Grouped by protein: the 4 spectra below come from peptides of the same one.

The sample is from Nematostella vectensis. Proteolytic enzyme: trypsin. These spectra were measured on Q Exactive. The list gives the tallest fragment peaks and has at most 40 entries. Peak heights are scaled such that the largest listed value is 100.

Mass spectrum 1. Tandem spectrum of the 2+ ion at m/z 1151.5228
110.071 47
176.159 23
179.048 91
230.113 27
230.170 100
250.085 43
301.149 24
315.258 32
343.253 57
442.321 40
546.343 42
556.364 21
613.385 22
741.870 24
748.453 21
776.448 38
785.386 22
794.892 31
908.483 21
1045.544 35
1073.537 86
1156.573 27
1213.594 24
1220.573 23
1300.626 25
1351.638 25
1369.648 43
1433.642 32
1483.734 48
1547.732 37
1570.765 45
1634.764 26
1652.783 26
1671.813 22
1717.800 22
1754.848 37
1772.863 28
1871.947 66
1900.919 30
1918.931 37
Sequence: [+229.1629]-IVNGYC[+57.0215]HM[+15.9949]GSSLSTTQAAC[+57.0215] (prob. 98%)
Peak identities: [(110.071, "imm. H"), (179.048, "y1"), (230.113, "internal TQ"), (230.170, "tag ion"), (250.085, "y2"), (301.149, "internal TQA"), (315.258, "a1"), (343.253, "b1"), (442.321, "b2"), (556.364, "b3"), (613.385, "b4"), (748.453, "a5"), (776.448, "b5"), (1045.544, "a7"), (1073.537, "b7"), (1156.573, "b8-CH4SO"), (1213.594, "b9-CH4SO"), (1220.573, "b8"), (1300.626, "b10-CH4SO"), (1433.642, "b11-H2O")]

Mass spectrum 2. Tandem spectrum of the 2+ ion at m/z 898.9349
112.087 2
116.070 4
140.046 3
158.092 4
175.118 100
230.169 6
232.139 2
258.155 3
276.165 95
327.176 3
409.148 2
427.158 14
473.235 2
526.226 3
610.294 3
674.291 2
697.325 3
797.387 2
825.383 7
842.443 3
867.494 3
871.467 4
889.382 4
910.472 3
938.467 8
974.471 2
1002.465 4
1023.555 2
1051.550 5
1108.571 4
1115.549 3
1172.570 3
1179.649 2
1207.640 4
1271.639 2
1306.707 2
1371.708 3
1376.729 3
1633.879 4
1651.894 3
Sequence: [+229.1629]-M[+15.9949]C[+57.0215]HSQLIGVVC[+47.9847]TR (prob. 85%); else [+229.1629]-MC[+57.0215]H[+15.9949]SQLIGVVC[+47.9847]TR (prob. 5%)
The site of the modification is ambiguous.
Peak identities (best match): [(112.087, "imm. R-NH3"), (158.092, "y1-NH3"), (175.118, "y1"), (230.169, "tag ion"), (258.155, "y2-H2O"), (276.165, "y2"), (409.148, "y3-H2O"), (427.158, "y3"), (473.235, "b2-CH4SO"), (526.226, "y4"), (610.294, "b3-CH4SO"), (674.291, "b3"), (697.325, "b4-CH4SO"), (825.383, "b5-CH4SO"), (889.382, "b5"), (938.467, "b6-CH4SO"), (974.471, "a6"), (1002.465, "b6"), (1051.550, "b7-CH4SO"), (1108.571, "b8-CH4SO"), (1115.549, "b7"), (1172.570, "b8"), (1207.640, "b9-CH4SO"), (1271.639, "b9"), (1306.707, "b10-CH4SO")]

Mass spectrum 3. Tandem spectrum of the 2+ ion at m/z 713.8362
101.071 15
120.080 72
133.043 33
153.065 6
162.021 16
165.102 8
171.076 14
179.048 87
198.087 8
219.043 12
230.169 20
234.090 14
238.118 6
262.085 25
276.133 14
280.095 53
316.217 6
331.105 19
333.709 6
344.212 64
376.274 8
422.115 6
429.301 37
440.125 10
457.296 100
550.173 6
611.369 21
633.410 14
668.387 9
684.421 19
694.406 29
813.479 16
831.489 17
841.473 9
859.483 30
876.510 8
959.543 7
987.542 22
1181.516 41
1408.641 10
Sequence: [+229.1629]-NLPGTFQC[+57.0215]TC[+57.0215] (prob. 99%)
Peak identities: [(101.071, "imm. Q"), (120.080, "imm. F"), (133.043, "imm. C(cam)"), (179.048, "y1"), (230.169, "tag ion"), (262.085, "y2-H2O"), (276.133, "internal FQ"), (280.095, "y2"), (316.217, "a1"), (344.212, "b1"), (422.115, "y3-H2O"), (429.301, "a2"), (440.125, "y3"), (457.296, "b2"), (550.173, "y4-H2O"), (611.369, "b4"), (694.406, "b5-H2O"), (831.489, "a6"), (841.473, "b6-H2O"), (859.483, "b6"), (959.543, "a7"), (987.542, "b7")]

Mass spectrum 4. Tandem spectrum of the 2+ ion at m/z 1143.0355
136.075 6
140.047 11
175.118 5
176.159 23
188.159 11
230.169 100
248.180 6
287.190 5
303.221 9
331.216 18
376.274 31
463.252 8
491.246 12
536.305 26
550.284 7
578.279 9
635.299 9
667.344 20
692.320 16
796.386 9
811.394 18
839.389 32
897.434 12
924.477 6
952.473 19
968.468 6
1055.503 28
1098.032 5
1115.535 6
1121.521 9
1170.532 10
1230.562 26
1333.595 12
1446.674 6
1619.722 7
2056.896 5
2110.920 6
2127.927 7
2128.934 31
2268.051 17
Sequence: [+229.1629]-TC[+57.0215]SGGFIYDSATEMC[+57.0215]K[+229.1629] (prob. 99%)
Peak identities: [(136.075, "imm. Y"), (230.169, "tag ion"), (303.221, "a1"), (331.216, "b1"), (376.274, "y1"), (463.252, "a2"), (491.246, "b2"), (536.305, "y2"), (550.284, "a3"), (578.279, "b3"), (635.299, "b4"), (667.344, "y3"), (692.320, "b5"), (796.386, "y4"), (811.394, "a6"), (839.389, "b6"), (897.434, "y5"), (924.477, "a7"), (952.473, "b7"), (968.468, "y6"), (1055.503, "y7"), (1115.535, "b8"), (1170.532, "y8"), (1230.562, "b9"), (1333.595, "y9"), (1446.674, "y10")]

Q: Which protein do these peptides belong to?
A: Uncharacterized protein (NEMVEDRAFT_v1g11770, A7SBY8).

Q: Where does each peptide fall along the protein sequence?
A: MCHSQLIGVVCTR (11-23), IVNGYCHMGSSLSTTQAAC (115-133), NLPGTFQCTC (414-423), TCSGGFIYDSATEMCK (422-437).

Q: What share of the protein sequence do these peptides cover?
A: A total of 56 of 467 residues (12%).